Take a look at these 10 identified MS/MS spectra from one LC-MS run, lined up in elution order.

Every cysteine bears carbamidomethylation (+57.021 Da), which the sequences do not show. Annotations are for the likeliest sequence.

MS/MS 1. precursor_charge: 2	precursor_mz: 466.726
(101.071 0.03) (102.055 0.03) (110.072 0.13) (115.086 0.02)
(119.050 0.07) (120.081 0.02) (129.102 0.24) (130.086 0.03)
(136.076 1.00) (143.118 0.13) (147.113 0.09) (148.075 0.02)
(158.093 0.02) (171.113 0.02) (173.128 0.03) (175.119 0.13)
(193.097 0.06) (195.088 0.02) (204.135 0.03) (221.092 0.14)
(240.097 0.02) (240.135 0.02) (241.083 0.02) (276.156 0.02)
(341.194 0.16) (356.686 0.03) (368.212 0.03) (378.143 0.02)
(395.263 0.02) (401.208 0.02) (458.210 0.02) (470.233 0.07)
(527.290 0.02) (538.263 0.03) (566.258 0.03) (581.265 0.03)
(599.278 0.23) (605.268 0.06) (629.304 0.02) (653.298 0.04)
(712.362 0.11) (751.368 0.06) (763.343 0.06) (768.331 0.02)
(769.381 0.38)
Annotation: 147.11: y1 +K, 204.14: y2 +G, 341.19: y3 +H, 470.23: y4 +E, 599.28: y5 +E, 712.36: y6 +I, 356.69: y6^2, 769.38: y7 +G, 221.09: b2 +YG, 129.10: y1-H2O, 130.09: y1-NH3, 581.27: y5-H2O, 751.37: y7-H2O, 768.33: b7-H2O, 193.10: a2, 458.21: parent-NH3^2, 143.12: internal GI-CO, 171.11: internal GI, 195.09: internal HG, 102.06: E immonium, 110.07: H immonium, 136.08: Y immonium
Putative peptide: YGIEEHGK, confident
Modified residues: none
Molecular formula: C41H61N11O14
Protein's organism: Homo sapiens
Order not shown by the fragments: none

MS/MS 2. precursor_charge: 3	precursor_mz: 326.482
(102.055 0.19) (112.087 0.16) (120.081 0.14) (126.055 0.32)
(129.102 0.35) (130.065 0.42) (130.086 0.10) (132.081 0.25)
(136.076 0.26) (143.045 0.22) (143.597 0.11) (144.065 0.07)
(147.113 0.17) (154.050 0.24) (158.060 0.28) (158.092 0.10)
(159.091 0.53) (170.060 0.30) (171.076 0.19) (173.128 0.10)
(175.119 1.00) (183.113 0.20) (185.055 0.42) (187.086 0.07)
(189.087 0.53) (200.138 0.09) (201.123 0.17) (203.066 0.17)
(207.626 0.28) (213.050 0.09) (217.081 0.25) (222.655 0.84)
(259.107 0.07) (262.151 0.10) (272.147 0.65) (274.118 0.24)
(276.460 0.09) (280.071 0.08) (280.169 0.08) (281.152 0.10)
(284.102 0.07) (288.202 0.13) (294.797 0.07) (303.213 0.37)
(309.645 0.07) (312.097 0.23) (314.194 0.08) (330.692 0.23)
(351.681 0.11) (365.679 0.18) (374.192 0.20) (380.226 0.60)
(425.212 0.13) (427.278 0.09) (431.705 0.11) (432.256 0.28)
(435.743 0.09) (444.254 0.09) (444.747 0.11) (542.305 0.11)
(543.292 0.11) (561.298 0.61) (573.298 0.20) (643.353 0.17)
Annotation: 175.12: y1 +R, 303.21: y2 +K, 432.26: y3 +E, 561.30: y4 +E, 281.15: y4^2, 374.19: y5^2 +W, 431.71: y6^2 +D, 158.09: y1-NH3, 143.60: y2-NH3^2, 207.63: y3-H2O^2, 543.29: y4-H2O, 272.15: y4-H2O^2, 365.68: y5-NH3^2, 213.05: b2-H2O, 203.07: a2, 102.06: E immonium, 112.09: R-NH3 immonium, 159.09: W immonium
Putative peptide: DDWEEKR, confident
Modified residues: none
Molecular formula: C41H60N12O16
Protein's organism: Homo sapiens
Order not shown by the fragments: none

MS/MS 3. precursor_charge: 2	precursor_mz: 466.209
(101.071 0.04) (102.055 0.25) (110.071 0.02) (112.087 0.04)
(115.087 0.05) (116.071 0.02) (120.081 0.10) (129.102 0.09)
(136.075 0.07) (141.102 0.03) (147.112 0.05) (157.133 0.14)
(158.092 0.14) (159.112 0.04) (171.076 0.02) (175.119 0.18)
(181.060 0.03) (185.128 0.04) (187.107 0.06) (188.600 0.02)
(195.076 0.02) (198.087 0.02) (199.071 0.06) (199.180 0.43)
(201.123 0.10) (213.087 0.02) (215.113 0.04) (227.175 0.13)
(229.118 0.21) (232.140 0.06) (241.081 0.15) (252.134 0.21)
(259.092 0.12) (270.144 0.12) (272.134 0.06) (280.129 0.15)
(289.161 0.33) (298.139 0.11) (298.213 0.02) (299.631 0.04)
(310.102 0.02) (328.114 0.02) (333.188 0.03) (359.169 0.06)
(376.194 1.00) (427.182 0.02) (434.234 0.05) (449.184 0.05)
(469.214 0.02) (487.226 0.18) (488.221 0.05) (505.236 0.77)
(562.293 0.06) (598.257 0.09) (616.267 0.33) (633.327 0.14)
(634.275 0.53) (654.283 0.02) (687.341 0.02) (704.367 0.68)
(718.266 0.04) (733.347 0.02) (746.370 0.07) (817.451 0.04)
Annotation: 175.12: y1 +R, 232.14: y2 +G, 289.16: y3 +G, 376.19: y4 +S, 188.60: y4^2, 505.24: y5 +E, 634.28: y6 +E, 733.35: y7 +V, 199.07: b2 +[-17.0265]-QS, 298.14: b3 +V, 427.18: b4 +E, 158.09: y1-NH3, 215.11: y2-NH3, 272.13: y3-NH3, 359.17: y4-NH3, 487.23: y5-H2O, 616.27: y6-H2O, 181.06: b2-H2O, 280.13: b3-H2O, 171.08: a2, 270.14: a3, 159.11: internal SV-CO, 187.11: internal SV, 201.12: internal VE-CO, 229.12: internal VE, 241.08: internal EE-H2O, 259.09: internal EE, 101.07: Q immonium, 102.06: E immonium, 112.09: R-NH3 immonium
Putative peptide: [-17.0265]-QSVEESGGR, confident
Modified residues: cyclisation to pyroglutamate on the N-terminus
Molecular formula: C36H58N12O17
Order not shown by the fragments: Q1-S2

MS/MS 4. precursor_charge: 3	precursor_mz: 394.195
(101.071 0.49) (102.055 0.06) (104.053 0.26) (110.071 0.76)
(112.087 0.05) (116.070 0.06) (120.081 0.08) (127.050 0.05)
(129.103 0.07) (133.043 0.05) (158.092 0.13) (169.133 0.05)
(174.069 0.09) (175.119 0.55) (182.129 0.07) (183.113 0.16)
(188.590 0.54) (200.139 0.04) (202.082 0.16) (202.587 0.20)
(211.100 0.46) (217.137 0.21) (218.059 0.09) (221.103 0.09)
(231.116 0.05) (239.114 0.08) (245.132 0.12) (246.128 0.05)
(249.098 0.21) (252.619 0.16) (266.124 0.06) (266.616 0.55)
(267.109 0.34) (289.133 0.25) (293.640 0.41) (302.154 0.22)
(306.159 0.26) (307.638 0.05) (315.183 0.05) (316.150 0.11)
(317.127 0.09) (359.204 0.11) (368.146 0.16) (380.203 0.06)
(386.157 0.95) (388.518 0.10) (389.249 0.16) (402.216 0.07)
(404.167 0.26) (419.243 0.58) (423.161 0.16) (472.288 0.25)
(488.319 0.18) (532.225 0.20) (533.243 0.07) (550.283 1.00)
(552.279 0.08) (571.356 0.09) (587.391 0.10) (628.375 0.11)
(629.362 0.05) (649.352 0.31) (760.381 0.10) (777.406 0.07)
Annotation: 175.12: y1 +R, 306.16: y2 +M, 419.24: y3 +L, 550.28: y4 +M, 649.35: y5 +V, 777.41: y6 +Q, 267.11: b2 +HE, 404.17: b3 +H, 202.59: b3^2, 532.23: b4 +Q, 266.62: b4^2, 316.15: b5^2 +V, 158.09: y1-NH3, 289.13: y2-NH3, 402.22: y3-NH3, 760.38: y6-NH3, 249.10: b2-H2O, 386.16: b3-H2O, 307.64: b5-NH3^2, 239.11: a2, 388.52: parent-NH3^3, 217.14: internal ML-CO, 231.12: internal VM, 245.13: internal ML, 266.12: internal HQ, 101.07: Q immonium, 102.06: E immonium, 104.05: M immonium, 110.07: H immonium, 112.09: R-NH3 immonium
Putative peptide: HEHQVMLMR, confident
Modified residues: none
Molecular formula: C49H81N17O13S2
Protein's organism: Homo sapiens
Order not shown by the fragments: H1-E2

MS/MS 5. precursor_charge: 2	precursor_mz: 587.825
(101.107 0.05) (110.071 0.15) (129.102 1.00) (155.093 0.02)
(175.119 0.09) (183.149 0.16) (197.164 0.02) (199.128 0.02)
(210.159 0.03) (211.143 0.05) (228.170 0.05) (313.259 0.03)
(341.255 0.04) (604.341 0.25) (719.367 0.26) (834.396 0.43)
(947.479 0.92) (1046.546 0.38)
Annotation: 175.12: y1 +R, 604.34: y5, 719.37: y6 +D, 834.40: y7 +D, 947.48: y8 +I, 1046.55: y9 +V, 228.17: b2 +KV, 341.26: b3 +I, 210.16: b2-H2O, 211.14: b2-NH3, 101.11: a1, 313.26: a3
Putative peptide: KVIDDTNITR, confident
Modified residues: none
Molecular formula: C49H87N15O18
Protein's organism: Homo sapiens
Order not shown by the fragments: T6-T9

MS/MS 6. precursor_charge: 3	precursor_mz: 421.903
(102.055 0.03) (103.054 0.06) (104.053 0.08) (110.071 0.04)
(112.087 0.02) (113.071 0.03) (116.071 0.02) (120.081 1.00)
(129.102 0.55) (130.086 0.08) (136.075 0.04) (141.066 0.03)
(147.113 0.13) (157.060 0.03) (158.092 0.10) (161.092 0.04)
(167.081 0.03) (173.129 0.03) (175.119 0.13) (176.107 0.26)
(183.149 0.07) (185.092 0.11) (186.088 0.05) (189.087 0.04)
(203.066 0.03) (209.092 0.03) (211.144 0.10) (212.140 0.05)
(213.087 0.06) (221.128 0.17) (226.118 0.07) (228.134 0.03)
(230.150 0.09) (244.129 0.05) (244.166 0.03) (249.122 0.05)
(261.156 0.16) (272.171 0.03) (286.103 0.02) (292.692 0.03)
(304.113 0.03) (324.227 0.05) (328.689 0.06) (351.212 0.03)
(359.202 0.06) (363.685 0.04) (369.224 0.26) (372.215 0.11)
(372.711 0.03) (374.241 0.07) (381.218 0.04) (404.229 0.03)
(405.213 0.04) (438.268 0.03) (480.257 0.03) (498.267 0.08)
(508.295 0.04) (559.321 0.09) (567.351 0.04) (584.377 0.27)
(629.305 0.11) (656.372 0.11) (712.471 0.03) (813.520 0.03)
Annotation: 147.11: y1 +K, 261.16: y2 +N, 374.24: y3 +I, 244.17: y4^2 +I, 584.38: y5 +P, 292.69: y5^2, 712.47: y6 +K, 813.52: y7 +T, 508.30: y9^2 +SD, 249.12: b2 +FT, 129.10: y1-H2O, 130.09: y1-NH3, 244.13: y2-NH3, 567.35: y5-NH3, 221.13: a2, 286.10: internal TSD-H2O, 304.11: internal TSD, 324.23: internal PII, 438.27: internal PIIN, 120.08: F immonium
Putative peptide: FTSDTKPIINK, confident
Modified residues: none
Molecular formula: C57H94N14O18
Protein's organism: Homo sapiens
Order not shown by the fragments: F1-T2, S3-D4

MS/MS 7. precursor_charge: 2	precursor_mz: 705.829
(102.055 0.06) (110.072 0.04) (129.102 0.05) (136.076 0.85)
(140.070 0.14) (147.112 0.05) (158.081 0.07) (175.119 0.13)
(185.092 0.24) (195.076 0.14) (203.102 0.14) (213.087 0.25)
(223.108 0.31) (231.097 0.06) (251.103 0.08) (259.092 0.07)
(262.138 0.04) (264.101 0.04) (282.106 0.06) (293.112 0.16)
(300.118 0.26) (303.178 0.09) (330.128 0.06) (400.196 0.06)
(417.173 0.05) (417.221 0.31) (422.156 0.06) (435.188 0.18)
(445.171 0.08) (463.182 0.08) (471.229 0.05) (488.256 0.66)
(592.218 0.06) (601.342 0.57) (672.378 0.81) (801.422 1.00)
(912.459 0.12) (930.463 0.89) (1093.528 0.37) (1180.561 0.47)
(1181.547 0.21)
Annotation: 175.12: y1 +R, 303.18: y2 +Q, 417.22: y3 +N, 488.26: y4 +A, 601.34: y5 +L, 672.38: y6 +A, 801.42: y7 +E, 930.46: y8 +E, 1093.53: y9 +Y, 1180.56: y10 +S, 231.10: b2 +ET, 400.20: y3-NH3, 471.23: y4-NH3, 912.46: y8-H2O, 213.09: b2-H2O, 300.12: b3-H2O, 463.18: b4-H2O, 102.06: a1, 203.10: a2, 223.11: internal SY-CO, 251.10: internal SY, 259.09: internal EE, 293.11: internal YE, 330.13: internal EEA, 422.16: internal YEE, 136.08: Y immonium
Putative peptide: ETSYEEALANQR, confident
Modified residues: none
Molecular formula: C58H91N17O24
Protein's organism: Homo sapiens
Order not shown by the fragments: E1-T2

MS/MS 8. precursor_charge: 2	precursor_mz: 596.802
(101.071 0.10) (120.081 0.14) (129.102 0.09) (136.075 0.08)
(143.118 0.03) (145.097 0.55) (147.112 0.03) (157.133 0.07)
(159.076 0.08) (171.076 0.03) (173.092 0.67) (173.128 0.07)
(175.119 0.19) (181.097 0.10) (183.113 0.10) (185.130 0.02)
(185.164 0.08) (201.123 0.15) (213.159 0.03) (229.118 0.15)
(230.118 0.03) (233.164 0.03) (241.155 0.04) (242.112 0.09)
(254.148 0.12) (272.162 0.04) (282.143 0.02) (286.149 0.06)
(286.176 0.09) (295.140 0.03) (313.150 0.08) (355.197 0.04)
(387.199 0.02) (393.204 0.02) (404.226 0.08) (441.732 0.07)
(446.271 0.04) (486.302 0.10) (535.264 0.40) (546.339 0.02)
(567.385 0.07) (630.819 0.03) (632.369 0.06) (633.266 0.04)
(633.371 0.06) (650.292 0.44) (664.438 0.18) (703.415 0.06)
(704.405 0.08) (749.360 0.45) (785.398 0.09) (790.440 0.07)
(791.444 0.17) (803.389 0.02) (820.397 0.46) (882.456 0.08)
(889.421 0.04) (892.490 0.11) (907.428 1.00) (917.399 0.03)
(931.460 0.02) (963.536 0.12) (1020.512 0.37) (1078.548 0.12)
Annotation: 175.12: y1 +R, 404.23: y3 +TQ, 535.26: y4 +M, 650.29: y5 +D, 749.36: y6 +V, 820.40: y7 +A, 907.43: y8 +S, 1020.51: y9 +L, 173.09: b2 +TA, 286.18: b3 +L, 286.15: y2-NH3, 387.20: y3-NH3, 633.27: y5-NH3, 889.42: y8-H2O, 355.20: b4-H2O, 145.10: a2, 157.13: internal AL-CO, 159.08: internal SA, 173.13: internal LS-CO, 183.11: internal LS-H2O, 185.13: internal AL, 201.12: internal LS, 254.15: internal ALS-H2O, 272.16: internal ALS, 101.07: Q immonium
Putative peptide: TALSAVDMTQR, confident
Modified residues: none
Molecular formula: C48H85N15O18S
Protein's organism: Homo sapiens
Order not shown by the fragments: T1-A2, T9-Q10

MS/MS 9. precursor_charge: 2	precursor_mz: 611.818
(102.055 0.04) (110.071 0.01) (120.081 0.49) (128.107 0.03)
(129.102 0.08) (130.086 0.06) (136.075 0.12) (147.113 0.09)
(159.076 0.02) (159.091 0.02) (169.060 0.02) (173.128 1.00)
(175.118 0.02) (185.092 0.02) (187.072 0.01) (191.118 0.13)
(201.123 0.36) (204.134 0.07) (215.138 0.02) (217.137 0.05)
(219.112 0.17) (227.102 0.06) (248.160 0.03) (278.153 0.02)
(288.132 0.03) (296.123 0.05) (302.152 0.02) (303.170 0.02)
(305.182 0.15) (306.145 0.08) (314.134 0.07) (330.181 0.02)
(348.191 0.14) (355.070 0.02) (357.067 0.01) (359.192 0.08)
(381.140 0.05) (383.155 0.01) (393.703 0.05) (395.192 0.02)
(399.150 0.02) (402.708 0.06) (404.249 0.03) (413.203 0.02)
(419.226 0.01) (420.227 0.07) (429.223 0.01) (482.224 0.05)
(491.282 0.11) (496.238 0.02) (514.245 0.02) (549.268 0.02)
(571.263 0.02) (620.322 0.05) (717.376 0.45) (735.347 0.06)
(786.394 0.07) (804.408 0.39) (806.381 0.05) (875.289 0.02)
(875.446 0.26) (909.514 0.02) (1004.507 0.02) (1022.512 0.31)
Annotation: 147.11: y1 +K, 204.13: y2 +G, 305.18: y3 +T, 404.25: y4 +V, 491.28: y5 +S, 620.32: y6 +E, 717.38: y7 +P, 359.19: y7^2, 804.41: y8 +S, 402.71: y8^2, 875.45: y9 +A, 1022.51: y10 +F, 201.12: b2 +SI, 348.19: b3 +F, 419.23: b4 +A, 129.10: y1-H2O, 130.09: y1-NH3, 302.15: y6-NH3^2, 786.39: y8-H2O, 393.70: y8-H2O^2, 429.22: y9-H2O^2, 1004.51: y10-H2O, 330.18: b3-H2O, 173.13: a2, 159.08: internal AS, 185.09: internal SP, 191.12: internal FA-CO, 219.11: internal FA, 227.10: internal PE, 288.13: internal FAS-H2O, 296.12: internal SPE-H2O, 306.15: internal FAS, 314.13: internal SPE, 413.20: internal PESV, 102.06: E immonium, 120.08: F immonium
Putative peptide: SIFASPESVTGK, confident
Modified residues: none
Molecular formula: C54H87N13O19
Protein's organism: Homo sapiens
Order not shown by the fragments: S1-I2

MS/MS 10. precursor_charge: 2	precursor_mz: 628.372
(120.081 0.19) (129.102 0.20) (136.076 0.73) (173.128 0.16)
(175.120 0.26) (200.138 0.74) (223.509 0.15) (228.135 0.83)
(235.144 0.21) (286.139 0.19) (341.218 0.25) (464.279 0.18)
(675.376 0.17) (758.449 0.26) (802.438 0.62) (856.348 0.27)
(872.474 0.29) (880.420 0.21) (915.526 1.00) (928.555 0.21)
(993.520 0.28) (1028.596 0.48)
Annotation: 175.12: y1 +R, 802.44: y7, 915.53: y8 +I, 1028.60: y9 +I, 228.14: b2 +NL, 341.22: b3 +I, 200.14: a2
Putative peptide: NLIIEAVTNLR, probable
Modified residues: none
Molecular formula: C55H98N16O17
Protein's organism: Homo sapiens
Order not shown by the fragments: N1-L2, E5-L10

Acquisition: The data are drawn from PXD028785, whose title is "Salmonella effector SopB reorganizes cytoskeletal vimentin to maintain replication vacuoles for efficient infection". The sample was sourced from Homo sapiens. The protease used was trypsin. The mass spectrometer used was Q Exactive HF, with HCD as the fragmentation method.